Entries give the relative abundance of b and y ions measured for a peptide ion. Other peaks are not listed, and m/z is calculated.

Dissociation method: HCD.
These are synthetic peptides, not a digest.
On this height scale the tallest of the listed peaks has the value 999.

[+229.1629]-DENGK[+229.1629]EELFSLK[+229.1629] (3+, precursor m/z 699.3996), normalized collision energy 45
376.276 (999) (y1)
345.197 (859) (b1)
630.827 (509) (b7++)
576.392 (400) (y3)
474.240 (310) (b2)
489.360 (280) (y2)
723.460 (250) (y4)
566.306 (230) (b6++)
588.283 (190) (b3)
687.369 (150) (b8++)
645.304 (140) (b4)
501.785 (120) (b5++)
836.544 (100) (y5)
760.904 (80) (b9++)
1094.630 (60) (y7)
804.419 (50) (b10++)
965.587 (50) (y6)
876.501 (40) (y11++)
1002.562 (40) (b5)
1260.647 (40) (b7)
1131.605 (30) (b6)
754.958 (20) (y9++)
811.980 (20) (y10++)

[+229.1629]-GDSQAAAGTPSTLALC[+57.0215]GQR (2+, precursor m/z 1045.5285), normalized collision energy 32
402.219 (999) (b2)
1102.567 (889) (y10)
988.490 (819) (b9)
759.383 (789) (b6)
830.421 (759) (b7)
688.346 (679) (b5)
617.309 (619) (b4)
1260.636 (390) (y12)
887.442 (310) (b8)
1331.674 (310) (y13)
1402.711 (270) (y14)
175.119 (260) (y1)
489.251 (200) (b3)
704.351 (190) (y6)
520.230 (170) (y4)
633.314 (170) (y5)
1473.748 (150) (y15)
360.199 (130) (y3)
1688.839 (120) (y17)
1203.615 (100) (y11)
817.435 (90) (y7)
287.192 (80) (b1)
1085.542 (70) (b10)
1273.622 (70) (b12)
1457.743 (70) (b14)
918.483 (60) (y8)
1172.574 (60) (b11)
1386.706 (60) (b13)
1005.515 (40) (y9)
1601.806 (40) (y16)

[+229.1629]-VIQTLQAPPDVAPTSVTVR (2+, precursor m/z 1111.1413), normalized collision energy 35
1238.674 (999) (y12)
912.572 (699) (b6)
929.541 (699) (y9)
329.239 (679) (b1)
983.609 (589) (b7)
671.429 (480) (b4)
442.323 (460) (b2)
570.381 (450) (b3)
784.513 (350) (b5)
1309.711 (330) (y13)
759.436 (180) (y7)
175.119 (160) (y1)
1437.770 (150) (y14)
1141.621 (130) (y11)
830.473 (120) (y8)
1550.854 (120) (y15)
1651.901 (120) (y16)
1044.568 (90) (y10)
1893.044 (90) (y18)
1779.960 (80) (y17)
1292.741 (70) (b10)
619.841 (60) (y12++)
375.235 (50) (y3)
561.336 (40) (y5)
274.187 (30) (y2)
474.303 (30) (y4)
1462.847 (30) (b12)
1080.661 (20) (b8)
1391.810 (20) (b11)
662.383 (10) (y6)

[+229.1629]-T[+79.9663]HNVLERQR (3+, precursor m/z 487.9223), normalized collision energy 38
526.291 (999) (y8++)
175.119 (909) (y1)
230.143 (689) (y3++)
331.647 (569) (b3++)
457.762 (509) (y7++)
588.321 (270) (y4)
351.206 (250) (y5++)
400.741 (230) (y6++)
411.184 (230) (b1)
303.178 (210) (y2)
701.405 (190) (y5)
274.625 (170) (b2++)
381.181 (160) (b4++)
580.295 (140) (b7++)
459.279 (130) (y3)
662.286 (120) (b3)
800.474 (70) (y6)

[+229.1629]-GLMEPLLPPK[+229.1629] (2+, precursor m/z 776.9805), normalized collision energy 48
400.276 (999) (b2)
376.276 (969) (y1)
473.328 (739) (y2)
660.359 (729) (b4)
287.192 (709) (b1)
531.316 (639) (b3)
570.381 (519) (y3)
757.412 (360) (b5)
870.496 (170) (b6)
683.465 (30) (y4)
983.580 (20) (b7)

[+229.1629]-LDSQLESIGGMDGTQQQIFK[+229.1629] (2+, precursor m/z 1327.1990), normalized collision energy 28
1178.673 (999) (y8)
458.281 (699) (b2)
915.498 (629) (b6)
1475.725 (579) (b12)
1115.615 (569) (b8)
523.344 (500) (y2)
376.276 (480) (y1)
1538.783 (450) (y12)
1002.531 (370) (b7)
786.456 (290) (b5)
636.428 (240) (y3)
764.487 (190) (y4)
673.372 (160) (b4)
1172.636 (160) (b9)
343.254 (130) (b1)
1360.698 (120) (b11)
1020.604 (110) (y6)
1293.700 (110) (y9)
1481.762 (100) (y11)
545.313 (90) (b3)
1651.868 (80) (y13)
1738.900 (80) (y14)

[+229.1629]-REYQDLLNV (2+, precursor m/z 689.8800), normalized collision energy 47
461.235 (999) (b5++)
921.463 (260) (b5)
403.722 (110) (b4++)
678.377 (70) (b3)
386.271 (50) (b1)
517.777 (40) (b6++)
806.436 (40) (b4)
232.129 (30) (y2)
515.314 (30) (b2)
118.086 (20) (y1)
1034.547 (20) (b6)